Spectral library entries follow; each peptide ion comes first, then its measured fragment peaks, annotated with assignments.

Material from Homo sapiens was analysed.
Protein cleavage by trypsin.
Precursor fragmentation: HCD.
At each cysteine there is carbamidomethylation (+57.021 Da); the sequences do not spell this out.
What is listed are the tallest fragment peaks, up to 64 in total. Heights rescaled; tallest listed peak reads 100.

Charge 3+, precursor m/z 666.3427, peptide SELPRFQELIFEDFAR
  143.118 -> I=4.3
  147.113 -> I=5.4
  154.050 -> I=9.3
  158.093 -> I=5.0 (y1-NH3)
  159.091 -> I=8.4
  169.097 -> I=4.2
  171.076 -> I=7.9
  175.118 -> I=43.7 (y1)
  183.150 -> I=5.7
  185.165 -> I=4.8
  187.143 -> I=4.1
  189.087 -> I=38.1 (a2)
  197.128 -> I=6.1
  199.180 -> I=8.8
  203.122 -> I=6.4
  203.286 -> I=4.1
  215.139 -> I=8.1
  217.082 -> I=53.6 (b2)
  226.118 -> I=7.6
  229.118 -> I=4.4
  233.162 -> I=5.2
  246.156 -> I=5.8 (y2)
  249.122 -> I=7.0
  251.068 -> I=10.4
  257.126 -> I=6.0
  271.143 -> I=8.7
  380.200 -> I=5.5
  392.148 -> I=5.9 (int. FED)
  393.225 -> I=55.5 (y3)
  398.271 -> I=8.3
  399.223 -> I=6.2
  416.281 -> I=5.1
  417.251 -> I=7.5
  508.250 -> I=33.8 (y4)
  512.270 -> I=6.3
  526.757 -> I=6.1
  530.341 -> I=7.3
  549.314 -> I=9.5
  637.293 -> I=28.3 (y5)
  658.327 -> I=27.7 (int. PRFQE)
  710.880 -> I=9.1
  751.894 -> I=6.4
  771.414 -> I=33.4 (int. PRFQEL)
  780.411 -> I=11.4
  784.359 -> I=100.0 (y6)
  834.430 -> I=21.9 (y13++)
  834.932 -> I=31.6 (y13++ isotope)
  850.451 -> I=7.9
  851.456 -> I=10.1
  858.437 -> I=8.2 (b7)
  868.264 -> I=6.4
  884.506 -> I=9.3
  897.453 -> I=35.7 (y7)
  959.497 -> I=23.0 (a8)
  981.476 -> I=9.7
  987.485 -> I=65.8 (b8)
  994.498 -> I=7.6
  998.542 -> I=7.6
  1063.592 -> I=6.8
  1100.573 -> I=24.5 (b9)
  1185.672 -> I=9.4
  1556.445 -> I=7.3
Reliability: firm, 99%

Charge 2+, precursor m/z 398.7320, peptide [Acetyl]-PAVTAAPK
  101.107 -> I=2.0 (Imm-K)
  104.730 -> I=1.2
  112.075 -> I=100.0 (a1)
  129.102 -> I=6.3 (y1-H2O)
  130.087 -> I=1.7 (y1-NH3)
  136.076 -> I=2.9
  137.107 -> I=6.1
  143.117 -> I=1.2
  147.113 -> I=5.6 (y1)
  155.118 -> I=1.3
  165.103 -> I=2.5
  166.583 -> I=1.1
  167.501 -> I=1.2
  169.937 -> I=1.0
  179.631 -> I=1.2
  183.112 -> I=16.6 (a2)
  184.655 -> I=1.1
  193.096 -> I=8.8 (b2-H2O)
  211.107 -> I=23.7 (b2)
  226.155 -> I=6.3 (y2-H2O)
  244.165 -> I=57.2 (y2)
  254.150 -> I=4.4 (int. AVT-H2O)
  262.990 -> I=1.1
  267.116 -> I=1.8
  272.162 -> I=3.7 (int. AVT)
  282.181 -> I=1.1 (a3)
  286.357 -> I=1.1
  297.194 -> I=1.3 (y3-H2O)
  303.128 -> I=1.2
  310.176 -> I=8.0 (b3)
  315.201 -> I=8.1 (y3)
  316.210 -> I=2.2
  325.188 -> I=2.9
  337.924 -> I=5.0
  343.194 -> I=6.5 (int. AVTA)
  355.488 -> I=1.1
  367.202 -> I=1.7
  369.216 -> I=1.2 (y4-NH3)
  378.451 -> I=1.2
  379.779 -> I=1.3
  385.086 -> I=1.2
  386.238 -> I=4.8 (y4)
  393.213 -> I=4.5 (b4-H2O)
  411.221 -> I=5.7 (b4)
  414.236 -> I=3.4
  435.732 -> I=1.1
  464.249 -> I=7.2 (b5-H2O)
  482.260 -> I=5.2 (b5)
  487.287 -> I=11.3 (y5)
  491.926 -> I=1.1
  507.293 -> I=1.2
  526.646 -> I=1.2
  553.310 -> I=4.3
  586.355 -> I=20.4 (y6)
  587.279 -> I=1.5
  587.371 -> I=5.2
  593.348 -> I=1.3
  596.740 -> I=1.1
  596.867 -> I=1.1
  638.027 -> I=1.3
  657.392 -> I=27.2 (y7)
  699.412 -> I=1.6
  709.355 -> I=1.3
  745.801 -> I=1.3
Reliability: firm, 99%

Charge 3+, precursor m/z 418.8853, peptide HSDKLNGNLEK
  141.102 -> I=7.1
  147.113 -> I=40.4 (y1)
  149.023 -> I=100.0
  159.113 -> I=12.2
  167.034 -> I=7.5
  172.071 -> I=11.7 (int. NG)
  175.119 -> I=8.4
  225.098 -> I=24.7 (b2)
  225.608 -> I=8.1 (b4-H2O++)
  226.117 -> I=5.1
  228.134 -> I=5.2 (int. LN)
  240.134 -> I=13.2
  258.144 -> I=20.0 (y2-H2O)
  276.156 -> I=12.7 (y2)
  277.158 -> I=19.9
  282.150 -> I=12.1 (b5-H2O++)
  285.156 -> I=7.4 (int. LNG)
  286.114 -> I=8.6 (int. NGN)
  291.156 -> I=5.8 (b5++)
  292.104 -> I=5.3
  306.156 -> I=5.9
  322.116 -> I=4.9 (b3-H2O)
  335.176 -> I=7.2
  340.124 -> I=16.2 (b3)
  354.175 -> I=5.0
  357.149 -> I=9.7
  389.240 -> I=9.9 (y3)
  399.196 -> I=6.4 (int. LNGN)
  402.246 -> I=18.9
  402.685 -> I=11.1
  412.882 -> I=8.1 (precursor-H2O+++)
  413.215 -> I=8.7 (precursor-NH3+++)
  416.685 -> I=12.6
  425.197 -> I=22.8 (b8-NH3++)
  426.238 -> I=6.3
  433.708 -> I=9.5 (b8++)
  444.245 -> I=6.4 (int. SDKL)
  450.208 -> I=6.2 (b4-H2O)
  459.229 -> I=6.0
  467.252 -> I=5.2
  467.742 -> I=14.2
  468.219 -> I=19.2 (b4)
  473.225 -> I=6.9
  476.254 -> I=19.9
  481.742 -> I=9.6 (b9-NH3++)
  515.331 -> I=5.4
  520.214 -> I=6.0
  532.287 -> I=8.7
  546.264 -> I=5.4 (b10-NH3++)
  559.296 -> I=9.4 (y10++)
  560.303 -> I=30.6 (y5)
  563.290 -> I=11.8 (b5-H2O)
  564.284 -> I=5.5 (b5-NH3)
  565.230 -> I=5.4
  581.306 -> I=6.8 (b5)
  657.323 -> I=8.6 (y6-NH3)
  669.344 -> I=6.9
  674.347 -> I=33.3 (y6)
  719.277 -> I=5.7
  740.388 -> I=6.3
  773.414 -> I=5.4
  787.433 -> I=10.9 (y7)
  849.385 -> I=7.7 (b8-NH3)
  866.414 -> I=8.3 (b8)
Reliability: firm, 99%

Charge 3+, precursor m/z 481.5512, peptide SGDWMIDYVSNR
  104.053 -> I=2.5 (Imm-M)
  117.066 -> I=3.6 (a2)
  119.049 -> I=4.1
  120.081 -> I=6.8
  129.102 -> I=2.8
  130.065 -> I=2.5
  136.076 -> I=82.9 (Imm-Y)
  145.061 -> I=7.4 (b2)
  149.071 -> I=2.0
  158.093 -> I=2.7 (y1-NH3)
  159.092 -> I=31.6 (Imm-W)
  175.119 -> I=15.9 (y1)
  180.081 -> I=2.0
  201.123 -> I=2.2 (int. ID-CO)
  202.082 -> I=3.4 (int. SN)
  217.137 -> I=4.1
  229.118 -> I=10.4 (int. ID)
  235.144 -> I=9.2 (int. YV-CO)
  238.134 -> I=2.9 (y4++)
  242.595 -> I=2.6
  251.105 -> I=32.2 (int. DY-CO)
  255.108 -> I=3.0
  260.087 -> I=10.5 (b3)
  263.139 -> I=2.4 (int. YV)
  265.118 -> I=4.7
  272.135 -> I=5.0 (y2-NH3)
  274.118 -> I=4.4 (int. DW-CO)
  279.098 -> I=7.8 (int. DY)
  289.162 -> I=6.1 (y2)
  290.133 -> I=5.1 (int. WM-CO)
  293.113 -> I=2.0
  298.104 -> I=5.5
  302.114 -> I=6.7 (int. DW)
  318.127 -> I=6.9 (int. WM)
  319.666 -> I=2.5 (y5++)
  342.140 -> I=4.4
  359.169 -> I=7.8 (y3-NH3)
  360.164 -> I=3.9
  376.194 -> I=100.0 (y3)
  391.127 -> I=3.8
  414.215 -> I=21.8
  418.173 -> I=9.8 (a4)
  428.154 -> I=3.5 (b4-H2O)
  446.167 -> I=11.2 (b4)
  456.187 -> I=2.8
  457.252 -> I=2.2 (y4-H2O)
  458.235 -> I=2.8 (y4-NH3)
  475.262 -> I=60.4 (y4)
  483.198 -> I=2.2
  484.183 -> I=7.8
  501.209 -> I=9.9
  549.212 -> I=5.8 (a5)
  559.193 -> I=4.9 (b5-H2O)
  560.185 -> I=2.7
  577.207 -> I=23.3 (b5)
  638.325 -> I=38.3 (y5)
  670.484 -> I=4.0
  690.293 -> I=5.2 (b6)
  702.399 -> I=2.2
  735.336 -> I=2.3 (y6-H2O)
  753.352 -> I=46.9 (y6)
  805.315 -> I=5.3 (b7)
  866.438 -> I=5.8 (y7)
  867.430 -> I=2.1
Reliability: firm, 99%